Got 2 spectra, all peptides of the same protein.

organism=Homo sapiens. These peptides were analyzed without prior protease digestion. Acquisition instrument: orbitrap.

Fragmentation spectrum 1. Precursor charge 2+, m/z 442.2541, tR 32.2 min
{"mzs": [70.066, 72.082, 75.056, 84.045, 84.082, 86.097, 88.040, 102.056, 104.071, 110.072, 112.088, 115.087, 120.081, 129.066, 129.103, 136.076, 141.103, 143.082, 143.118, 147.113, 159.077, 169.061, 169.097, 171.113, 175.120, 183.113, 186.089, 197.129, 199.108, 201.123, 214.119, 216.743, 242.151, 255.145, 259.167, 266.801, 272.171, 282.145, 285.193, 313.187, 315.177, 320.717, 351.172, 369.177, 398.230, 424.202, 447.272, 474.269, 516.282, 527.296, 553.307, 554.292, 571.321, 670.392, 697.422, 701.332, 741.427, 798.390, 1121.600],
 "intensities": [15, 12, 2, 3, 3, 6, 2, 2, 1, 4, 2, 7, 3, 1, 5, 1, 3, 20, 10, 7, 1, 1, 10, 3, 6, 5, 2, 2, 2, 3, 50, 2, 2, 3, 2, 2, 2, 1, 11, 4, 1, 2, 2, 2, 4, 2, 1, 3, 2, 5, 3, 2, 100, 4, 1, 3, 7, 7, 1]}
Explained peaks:
y1 +R	175.120
y2 +P	272.171
y4 +TT	474.269
y5 +P	571.321
y6 +V	670.392
y7 +A	741.427
b2 +AA	143.082
b3 +A	214.119
b4 +V	313.187
y2-NH3	255.145
y5-H2O	553.307
y5-NH3	554.292
a2	115.087
a4	285.193
int AV-CO	143.118
int AV	171.113
int VP	197.129
int PT	199.108
int AAV	242.151
imm(P)	70.066
imm(V)	72.082
imm(R-NH3)	112.088
Call: AAAVPTTPR (confident, 99%)

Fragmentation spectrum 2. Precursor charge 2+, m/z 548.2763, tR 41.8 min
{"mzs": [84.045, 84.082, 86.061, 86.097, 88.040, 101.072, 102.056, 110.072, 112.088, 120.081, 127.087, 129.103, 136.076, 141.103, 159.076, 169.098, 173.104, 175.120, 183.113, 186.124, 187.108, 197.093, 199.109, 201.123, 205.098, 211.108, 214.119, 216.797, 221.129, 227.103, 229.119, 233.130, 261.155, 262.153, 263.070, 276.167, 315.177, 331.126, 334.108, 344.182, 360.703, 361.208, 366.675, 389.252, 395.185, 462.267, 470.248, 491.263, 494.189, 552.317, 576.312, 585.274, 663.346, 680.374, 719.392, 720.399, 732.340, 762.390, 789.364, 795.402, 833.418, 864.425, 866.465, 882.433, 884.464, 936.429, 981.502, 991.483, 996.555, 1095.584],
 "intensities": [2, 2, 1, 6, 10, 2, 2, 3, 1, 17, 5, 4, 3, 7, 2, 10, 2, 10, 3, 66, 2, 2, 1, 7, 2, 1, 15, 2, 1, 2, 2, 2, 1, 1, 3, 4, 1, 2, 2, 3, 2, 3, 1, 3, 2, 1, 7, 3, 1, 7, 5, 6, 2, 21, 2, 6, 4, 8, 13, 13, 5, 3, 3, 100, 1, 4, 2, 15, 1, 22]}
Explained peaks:
y1 +R	175.120
y2 +T	276.167
y3 +L	389.252
y4 +Y	552.317
y5 +Q	680.374
y6 +D	795.402
y7 +S	882.433
y8 +V	981.502
b2 +NV	214.119
y5-NH3	663.346
y7-H2O	864.425
b2-NH3	197.093
a2	186.124
int VS-H2O	169.098
int VS	187.108
int SDQ	331.126
int SDQY	494.189
imm(Q-NH3)	84.045
imm(L/I)	86.097
imm(D)	88.040
imm(Q)	101.072
imm(R-NH3)	112.088
imm(Y)	136.076
Call: NVSDQYLTR (confident, 99%)

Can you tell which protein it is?
Msx2-interacting protein (SPEN, Q96T58).